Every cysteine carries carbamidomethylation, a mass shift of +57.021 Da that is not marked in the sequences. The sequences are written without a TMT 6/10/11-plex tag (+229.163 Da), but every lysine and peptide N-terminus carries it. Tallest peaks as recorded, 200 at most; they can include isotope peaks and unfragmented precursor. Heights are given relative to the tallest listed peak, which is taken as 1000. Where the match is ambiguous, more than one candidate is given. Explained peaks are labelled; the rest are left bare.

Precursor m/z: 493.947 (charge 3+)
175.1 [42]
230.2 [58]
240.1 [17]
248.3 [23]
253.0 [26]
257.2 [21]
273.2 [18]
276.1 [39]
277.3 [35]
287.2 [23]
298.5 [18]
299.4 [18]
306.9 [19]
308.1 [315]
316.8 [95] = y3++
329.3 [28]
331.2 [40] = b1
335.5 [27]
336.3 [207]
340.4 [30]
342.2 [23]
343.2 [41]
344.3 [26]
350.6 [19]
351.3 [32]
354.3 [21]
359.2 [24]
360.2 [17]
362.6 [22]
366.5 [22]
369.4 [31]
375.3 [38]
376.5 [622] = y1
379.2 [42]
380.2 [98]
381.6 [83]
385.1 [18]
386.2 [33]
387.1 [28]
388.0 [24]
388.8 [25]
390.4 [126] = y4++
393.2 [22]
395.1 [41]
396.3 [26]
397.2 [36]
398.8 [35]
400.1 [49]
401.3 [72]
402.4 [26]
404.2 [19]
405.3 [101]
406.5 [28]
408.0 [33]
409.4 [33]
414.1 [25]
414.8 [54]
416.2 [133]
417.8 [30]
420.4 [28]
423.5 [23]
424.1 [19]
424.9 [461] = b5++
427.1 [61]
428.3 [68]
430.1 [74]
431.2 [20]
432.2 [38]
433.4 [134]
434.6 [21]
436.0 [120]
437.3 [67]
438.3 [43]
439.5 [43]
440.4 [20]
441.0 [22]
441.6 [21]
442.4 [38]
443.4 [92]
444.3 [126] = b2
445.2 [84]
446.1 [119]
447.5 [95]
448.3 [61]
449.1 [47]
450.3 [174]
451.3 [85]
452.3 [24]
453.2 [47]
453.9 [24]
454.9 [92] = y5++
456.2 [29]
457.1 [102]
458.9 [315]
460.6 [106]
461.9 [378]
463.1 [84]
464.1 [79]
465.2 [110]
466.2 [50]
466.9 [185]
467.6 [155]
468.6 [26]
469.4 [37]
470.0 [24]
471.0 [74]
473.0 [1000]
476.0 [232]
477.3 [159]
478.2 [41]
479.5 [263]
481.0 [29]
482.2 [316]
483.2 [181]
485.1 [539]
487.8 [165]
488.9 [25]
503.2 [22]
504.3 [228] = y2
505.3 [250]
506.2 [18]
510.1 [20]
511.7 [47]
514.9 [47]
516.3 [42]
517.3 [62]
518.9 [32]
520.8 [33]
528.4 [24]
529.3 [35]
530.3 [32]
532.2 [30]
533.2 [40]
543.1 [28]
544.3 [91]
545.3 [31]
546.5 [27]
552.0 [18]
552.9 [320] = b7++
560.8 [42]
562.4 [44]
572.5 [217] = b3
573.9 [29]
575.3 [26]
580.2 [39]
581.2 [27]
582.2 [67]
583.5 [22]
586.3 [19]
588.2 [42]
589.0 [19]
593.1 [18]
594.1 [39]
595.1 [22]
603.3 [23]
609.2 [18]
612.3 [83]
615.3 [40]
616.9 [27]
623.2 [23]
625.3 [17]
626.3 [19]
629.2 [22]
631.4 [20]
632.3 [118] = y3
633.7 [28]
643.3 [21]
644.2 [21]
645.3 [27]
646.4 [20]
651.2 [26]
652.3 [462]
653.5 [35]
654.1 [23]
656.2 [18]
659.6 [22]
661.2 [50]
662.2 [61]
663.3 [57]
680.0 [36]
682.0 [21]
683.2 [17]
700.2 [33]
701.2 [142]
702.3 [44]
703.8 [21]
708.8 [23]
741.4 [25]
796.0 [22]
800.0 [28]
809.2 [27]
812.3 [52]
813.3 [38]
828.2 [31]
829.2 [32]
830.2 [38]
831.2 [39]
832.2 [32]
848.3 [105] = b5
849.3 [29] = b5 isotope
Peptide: TIQEM(ox)QQK
Est. probability: 0.85
Formula: C57[13C]8H112N14[15N]2O20S
Monoisotopic mass: 1478.8169 Da
Explained intensity: 18%
Backbone bonds with an ion: 7 of 7
Neutral mass: 1478.819 Da
Order not shown by the fragments: none

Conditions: Species of origin: Homo sapiens. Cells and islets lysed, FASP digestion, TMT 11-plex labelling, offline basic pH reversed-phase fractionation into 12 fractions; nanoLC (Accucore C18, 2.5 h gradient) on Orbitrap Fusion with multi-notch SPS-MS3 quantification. Sample details: run type: fraction series; material: hiPSC-derived pancreatic endocrine cells and adult pancreatic islets (mixed in TMT pool); extract: basic pH reversed-phase peptide fraction. Protein cleavage by trypsin. Mass spectrometer: Orbitrap Fusion. Fragmentation method: CID. Fragment tolerance: 0.5 m/z.